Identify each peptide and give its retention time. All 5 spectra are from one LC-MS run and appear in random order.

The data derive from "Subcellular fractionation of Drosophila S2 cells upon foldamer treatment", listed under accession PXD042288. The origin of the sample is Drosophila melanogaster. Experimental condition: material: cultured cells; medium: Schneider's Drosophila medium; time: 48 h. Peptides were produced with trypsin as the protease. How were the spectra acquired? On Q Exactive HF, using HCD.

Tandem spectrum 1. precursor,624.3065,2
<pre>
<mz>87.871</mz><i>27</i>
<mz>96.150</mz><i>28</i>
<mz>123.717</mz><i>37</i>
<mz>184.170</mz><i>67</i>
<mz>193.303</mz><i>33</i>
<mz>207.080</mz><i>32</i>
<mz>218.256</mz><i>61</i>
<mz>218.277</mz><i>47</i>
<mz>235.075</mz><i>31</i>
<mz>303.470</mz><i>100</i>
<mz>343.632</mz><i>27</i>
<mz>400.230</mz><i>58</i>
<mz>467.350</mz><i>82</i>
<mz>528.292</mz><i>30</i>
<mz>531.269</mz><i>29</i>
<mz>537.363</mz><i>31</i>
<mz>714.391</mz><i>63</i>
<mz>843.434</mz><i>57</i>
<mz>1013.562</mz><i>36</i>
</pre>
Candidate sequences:
1. M(+15.99)SGLESVQPQR 99%
Peak labels:
ion	m/z
a2	207.080
b2	235.075
y3	400.230
y4	528.292
y6	714.391
y7	843.434
Elution time: 30.4 minutes

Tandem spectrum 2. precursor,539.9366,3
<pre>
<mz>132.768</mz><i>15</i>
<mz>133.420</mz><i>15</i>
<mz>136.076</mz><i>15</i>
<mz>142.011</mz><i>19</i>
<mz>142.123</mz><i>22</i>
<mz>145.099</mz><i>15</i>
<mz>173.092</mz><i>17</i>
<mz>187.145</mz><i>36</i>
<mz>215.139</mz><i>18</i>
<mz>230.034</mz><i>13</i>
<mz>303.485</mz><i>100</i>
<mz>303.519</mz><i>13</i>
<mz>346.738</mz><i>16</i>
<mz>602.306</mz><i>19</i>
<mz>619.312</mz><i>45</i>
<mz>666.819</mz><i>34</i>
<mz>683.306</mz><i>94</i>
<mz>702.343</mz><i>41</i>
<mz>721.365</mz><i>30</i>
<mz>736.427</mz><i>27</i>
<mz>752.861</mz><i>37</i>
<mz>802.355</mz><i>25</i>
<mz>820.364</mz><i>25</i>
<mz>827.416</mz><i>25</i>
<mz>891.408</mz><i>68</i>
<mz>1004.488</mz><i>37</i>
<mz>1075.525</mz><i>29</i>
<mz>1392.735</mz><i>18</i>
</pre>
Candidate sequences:
1. ITAEQALAHPYM(+15.99)EK 99%
Peak labels:
ion	m/z
Y immonium	136.076
internal-TA-CO	145.099
internal-TA	173.092
a2	187.145
b2	215.139
y10++	602.306
y5-CH4SO	619.312
y11++	666.819
y5	683.306
y12++	702.343
y13++	752.861
y6-H2O	802.355
y6	820.364
y7	891.408
y8	1004.488
y9	1075.525
Elution time: 36.2 minutes

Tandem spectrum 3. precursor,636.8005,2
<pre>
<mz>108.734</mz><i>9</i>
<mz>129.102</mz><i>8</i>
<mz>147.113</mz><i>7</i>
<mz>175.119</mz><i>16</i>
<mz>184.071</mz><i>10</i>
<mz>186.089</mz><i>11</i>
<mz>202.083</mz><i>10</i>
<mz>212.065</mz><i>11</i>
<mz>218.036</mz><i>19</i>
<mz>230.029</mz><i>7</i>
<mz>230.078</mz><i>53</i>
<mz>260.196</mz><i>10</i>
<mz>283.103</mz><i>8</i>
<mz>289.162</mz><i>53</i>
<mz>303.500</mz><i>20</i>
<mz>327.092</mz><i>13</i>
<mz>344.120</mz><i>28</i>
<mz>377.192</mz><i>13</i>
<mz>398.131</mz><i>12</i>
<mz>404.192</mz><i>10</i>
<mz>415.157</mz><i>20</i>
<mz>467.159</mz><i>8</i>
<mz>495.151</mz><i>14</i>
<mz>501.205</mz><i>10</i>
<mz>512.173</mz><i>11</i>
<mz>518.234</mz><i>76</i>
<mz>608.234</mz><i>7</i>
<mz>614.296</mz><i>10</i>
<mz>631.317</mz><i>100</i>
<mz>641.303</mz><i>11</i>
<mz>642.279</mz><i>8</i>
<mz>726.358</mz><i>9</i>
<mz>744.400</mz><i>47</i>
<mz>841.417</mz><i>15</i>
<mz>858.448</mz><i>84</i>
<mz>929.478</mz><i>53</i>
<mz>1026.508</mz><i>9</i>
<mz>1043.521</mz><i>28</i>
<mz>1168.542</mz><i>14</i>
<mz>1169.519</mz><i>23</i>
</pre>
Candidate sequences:
1. NDNANLLNDNR 99%
Peak labels:
ion	m/z
y1	175.119
internal-NA	186.089
a2	202.083
b2-H2O	212.065
b2	230.078
y2	289.162
b3-NH3	327.092
b3	344.120
b4-NH3	398.131
y3	404.192
b4	415.157
y4-NH3	501.205
b5-NH3	512.173
y4	518.234
y5-NH3	614.296
y5	631.317
b6	642.279
y6	744.400
y7-NH3	841.417
y7	858.448
y8	929.478
y9-NH3	1026.508
y9	1043.521
Elution time: 31.5 minutes

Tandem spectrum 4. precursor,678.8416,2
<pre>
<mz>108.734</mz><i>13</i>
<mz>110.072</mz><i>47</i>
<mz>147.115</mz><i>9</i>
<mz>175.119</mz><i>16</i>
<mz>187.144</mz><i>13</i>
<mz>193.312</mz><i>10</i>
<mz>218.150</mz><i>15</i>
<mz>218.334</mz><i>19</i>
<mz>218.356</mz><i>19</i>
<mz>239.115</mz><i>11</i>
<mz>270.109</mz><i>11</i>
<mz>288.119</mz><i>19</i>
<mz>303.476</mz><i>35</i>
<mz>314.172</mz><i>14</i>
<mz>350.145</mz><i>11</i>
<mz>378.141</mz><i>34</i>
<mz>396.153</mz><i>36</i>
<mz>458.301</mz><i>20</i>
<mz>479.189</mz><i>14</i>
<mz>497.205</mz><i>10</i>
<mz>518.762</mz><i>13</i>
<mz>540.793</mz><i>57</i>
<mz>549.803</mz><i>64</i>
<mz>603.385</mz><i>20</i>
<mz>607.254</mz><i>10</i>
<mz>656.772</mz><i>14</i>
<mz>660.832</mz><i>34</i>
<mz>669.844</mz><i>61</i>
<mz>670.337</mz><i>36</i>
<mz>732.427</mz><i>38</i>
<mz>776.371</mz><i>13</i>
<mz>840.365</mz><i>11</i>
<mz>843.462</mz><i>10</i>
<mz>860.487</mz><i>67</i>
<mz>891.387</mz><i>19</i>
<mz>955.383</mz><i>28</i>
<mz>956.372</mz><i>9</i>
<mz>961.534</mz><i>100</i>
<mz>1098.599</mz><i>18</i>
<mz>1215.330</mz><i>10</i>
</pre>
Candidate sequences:
1. EEHTQETTILR 99%
Peak labels:
ion	m/z
H immonium	110.072
y1	175.119
internal-HT	239.115
b3-H2O	378.141
b3	396.153
b4-H2O	479.189
b4	497.205
y9-H2O++	540.793
y9++	549.803
y5	603.385
b5-H2O	607.254
prec-H2O++	669.844
prec-NH3++	670.337
y6	732.427
y7-NH3	843.462
y7	860.487
y8	961.534
y9	1098.599
Elution time: 28.9 minutes

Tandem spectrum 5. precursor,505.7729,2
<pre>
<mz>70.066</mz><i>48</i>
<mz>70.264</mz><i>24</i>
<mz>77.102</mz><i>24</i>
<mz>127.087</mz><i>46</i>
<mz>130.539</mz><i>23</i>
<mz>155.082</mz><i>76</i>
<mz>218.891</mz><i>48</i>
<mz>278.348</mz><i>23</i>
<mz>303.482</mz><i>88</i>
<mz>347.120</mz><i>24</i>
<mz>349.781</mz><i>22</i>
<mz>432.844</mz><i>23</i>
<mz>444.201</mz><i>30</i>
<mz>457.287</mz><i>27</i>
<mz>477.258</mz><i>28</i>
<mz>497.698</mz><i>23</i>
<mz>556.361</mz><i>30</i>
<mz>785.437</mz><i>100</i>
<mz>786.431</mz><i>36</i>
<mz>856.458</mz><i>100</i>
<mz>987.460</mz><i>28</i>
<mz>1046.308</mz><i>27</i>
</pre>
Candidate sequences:
1. GPAGGDVGRPK 99%
Peak labels:
ion	m/z
P immonium	70.066
a2	127.087
b2	155.082
y4	457.287
y10++	477.258
y5	556.361
y8	785.437
y9	856.458
Elution time: 21.1 minutes